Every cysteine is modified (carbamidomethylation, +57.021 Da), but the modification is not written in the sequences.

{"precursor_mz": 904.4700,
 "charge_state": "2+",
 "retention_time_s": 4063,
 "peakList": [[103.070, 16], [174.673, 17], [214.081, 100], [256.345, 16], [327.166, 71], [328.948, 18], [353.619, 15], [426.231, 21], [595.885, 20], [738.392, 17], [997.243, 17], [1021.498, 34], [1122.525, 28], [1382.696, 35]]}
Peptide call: (ac)-GNLVFLTGSAQNIEFR
Match confidence: 40%
Runners-up: other [60%]
Assignments:
m/z 1021.498: y9
m/z 1382.696: y12
m/z 214.081: b2
m/z 327.166: b3
m/z 426.231: b4

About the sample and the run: Species of origin: Homo sapiens. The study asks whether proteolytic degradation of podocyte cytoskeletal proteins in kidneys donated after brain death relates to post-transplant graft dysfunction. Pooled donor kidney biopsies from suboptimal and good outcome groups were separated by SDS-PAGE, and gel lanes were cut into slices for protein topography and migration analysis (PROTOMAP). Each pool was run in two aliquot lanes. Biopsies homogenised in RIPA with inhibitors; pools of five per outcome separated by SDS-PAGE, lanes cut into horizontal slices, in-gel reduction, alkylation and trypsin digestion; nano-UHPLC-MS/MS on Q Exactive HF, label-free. Cleaved with trypsin. MS/MS acquired on Q Exactive HF.